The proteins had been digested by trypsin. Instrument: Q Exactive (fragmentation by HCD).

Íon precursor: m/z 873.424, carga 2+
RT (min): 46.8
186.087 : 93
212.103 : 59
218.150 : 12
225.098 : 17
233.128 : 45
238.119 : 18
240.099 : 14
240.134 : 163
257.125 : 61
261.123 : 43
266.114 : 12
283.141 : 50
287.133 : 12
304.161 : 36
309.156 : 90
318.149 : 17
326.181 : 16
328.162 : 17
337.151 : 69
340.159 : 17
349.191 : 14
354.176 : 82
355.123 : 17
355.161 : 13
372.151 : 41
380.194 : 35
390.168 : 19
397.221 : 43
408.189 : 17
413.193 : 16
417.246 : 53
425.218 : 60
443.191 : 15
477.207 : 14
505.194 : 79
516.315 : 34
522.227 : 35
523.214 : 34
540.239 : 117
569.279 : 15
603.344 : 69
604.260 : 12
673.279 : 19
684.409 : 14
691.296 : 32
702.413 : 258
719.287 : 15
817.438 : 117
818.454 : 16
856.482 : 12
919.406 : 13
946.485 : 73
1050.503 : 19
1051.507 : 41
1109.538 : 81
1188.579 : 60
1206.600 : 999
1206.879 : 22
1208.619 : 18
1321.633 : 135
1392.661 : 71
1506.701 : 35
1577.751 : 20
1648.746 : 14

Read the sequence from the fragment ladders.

Precursor neutral mass is 1744.833 Da (m/z 873.424, charge state 2+).

Here is the y series, read from the C-terminus and starting from water plus a proton (19.018):
y2 304.161: +285.143 = possibly E + R, or V + W (order not shown)
y3 417.246: +113.085 = L/I
y4 516.315: +99.069 = V
y5 603.344: +87.029 = S
y6 702.413: +99.069 = V
y7 817.438: +115.025 = D
y8 946.485: +129.047 = E
y9 1109.538: +163.053 = Y
y10 1206.600: +97.062 = P
y11 1321.633: +115.033 = D
y12 1392.661: +71.028 = A
y13 1506.701: +114.040 = N
y14 1577.751: +71.050 = A
Intact peptide (MH+) less the final y ion: 168.09 = possibly A + P (order not shown)

b series, reading in from the N-terminus, initial value a proton (1.007):
b? 240.134: +239.127 = an open gap
b? 354.176: +114.042 = N
b? 425.218: +71.042 = A
b? 540.239: +115.021 = D

That gives (168.09 Da)ANADPYEDVSVL(285.143 Da); these steps do not settle the rest. Leu and Ile weigh the same, so both are written L.

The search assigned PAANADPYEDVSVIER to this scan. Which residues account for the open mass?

The gap of 168.09 is PA, calculated 168.090.
The gap of 285.143 is ER, calculated 285.144.
The peptide's calculated mass is 1744.827 Da.

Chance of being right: 99%
Peak annotations: 304.161 [y2]; 417.246 [y3]; 516.315 [y4]; 603.344 [y5]; 702.413 [y6]; 817.438 [y7]; 946.485 [y8]; 1109.538 [y9]; 1206.600 [y10]; 1321.633 [y11]; 1392.661 [y12]; 1506.701 [y13]; 1577.751 [y14]; 240.134 [b3]; 354.176 [b4]; 425.218 [b5]; 540.239 [b6]; 287.133 [y2-NH3]; 684.409 [y6-H2O]; 1188.579 [y10-H2O]; 337.151 [b4-NH3]; 408.189 [b5-NH3]; 522.227 [b6-H2O]; 523.214 [b6-NH3]; 326.181 [a4]; 397.221 [a5]; 186.087 [internal-AN]; 233.128 [internal-PY-CO]; 257.125 [internal-AAN]; 261.123 [internal-PY]; 328.162 [internal-AANA]; 372.151 [internal-ANAD]; 390.168 [internal-PYE]; 505.194 [internal-DPYE]; 604.260 [internal-PYEDV]; 691.296 [internal-PYEDVS]